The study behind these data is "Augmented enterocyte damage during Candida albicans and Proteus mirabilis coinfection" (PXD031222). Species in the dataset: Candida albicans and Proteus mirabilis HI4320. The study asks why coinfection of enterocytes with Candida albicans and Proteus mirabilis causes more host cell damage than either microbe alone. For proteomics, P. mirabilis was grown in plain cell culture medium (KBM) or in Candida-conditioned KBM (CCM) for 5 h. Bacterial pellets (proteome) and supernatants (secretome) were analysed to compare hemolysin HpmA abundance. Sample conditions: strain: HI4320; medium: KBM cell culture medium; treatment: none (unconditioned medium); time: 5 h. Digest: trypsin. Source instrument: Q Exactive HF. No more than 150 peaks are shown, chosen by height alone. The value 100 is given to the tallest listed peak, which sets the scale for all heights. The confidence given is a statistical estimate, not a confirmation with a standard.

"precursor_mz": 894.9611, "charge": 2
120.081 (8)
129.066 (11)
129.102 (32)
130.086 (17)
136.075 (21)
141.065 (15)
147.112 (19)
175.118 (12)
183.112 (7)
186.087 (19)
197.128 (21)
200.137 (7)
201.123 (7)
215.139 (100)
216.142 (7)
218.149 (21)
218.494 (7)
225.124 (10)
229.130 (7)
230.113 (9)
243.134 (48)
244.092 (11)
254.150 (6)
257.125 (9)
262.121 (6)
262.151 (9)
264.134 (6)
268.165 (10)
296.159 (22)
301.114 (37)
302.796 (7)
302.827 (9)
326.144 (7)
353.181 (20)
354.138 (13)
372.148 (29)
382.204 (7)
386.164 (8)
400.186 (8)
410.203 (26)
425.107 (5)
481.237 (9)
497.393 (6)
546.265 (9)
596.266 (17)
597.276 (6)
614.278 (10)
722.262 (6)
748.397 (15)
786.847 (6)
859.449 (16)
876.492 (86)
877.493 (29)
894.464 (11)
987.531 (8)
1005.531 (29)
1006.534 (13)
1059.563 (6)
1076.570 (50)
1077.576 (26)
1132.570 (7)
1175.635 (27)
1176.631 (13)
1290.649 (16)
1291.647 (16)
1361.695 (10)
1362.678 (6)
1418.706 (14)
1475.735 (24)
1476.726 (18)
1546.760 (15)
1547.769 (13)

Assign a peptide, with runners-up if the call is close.
ELAGGADVAEPYREIAK
Match confidence: very high, 99%
Other contenders: n/a

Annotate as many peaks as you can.
129.07 [AG internal]; 129.10 [y1-H2O]; 130.09 [y1-NH3]; 136.08 [imm Y]; 147.11 [y1]; 186.09 [AGG internal]; 200.14 [y2-H2O]; 201.12 [y2-NH3]; 215.14 [a2]; 216.14 [a2 iso1]; 218.15 [y2]; 225.12 [b2-H2O]; 243.13 [b2]; 244.09 [GAD internal]; 257.13 [AGGA internal]; 296.16 [b3-H2O]; 301.11 [GGAD internal]; 353.18 [b4-H2O]; 410.20 [b5-H2O]; 481.24 [b6-H2O]; 546.27 [EPYR internal]; 596.27 [b7-H2O]; 614.28 [b7]; 859.45 [y7-NH3]; 876.49 [y7]; 877.49 [y7 iso1]; 987.53 [y8-H2O]; 1005.53 [y8]; 1006.53 [y8 iso1]; 1059.56 [y9-NH3]; 1076.57 [y9]; 1077.58 [y9 iso1]; 1175.64 [y10]; 1176.63 [y10 iso1]; 1290.65 [y11]; 1291.65 [y11 iso1]; 1361.70 [y12]; 1418.71 [y13]; 1475.74 [y14]; 1476.73 [y14 iso1]; 1546.76 [y15]; 1547.77 [y15 iso1]

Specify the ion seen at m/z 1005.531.
m/z 1005.531 = y8; the last 8 residues (EPYREIAK), charge 1+.

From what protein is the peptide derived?
Phosphoenolpyruvate carboxylase (ppc, B4F183, Proteus mirabilis), residues 300 to 316.

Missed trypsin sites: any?
Yes, 1: after R13.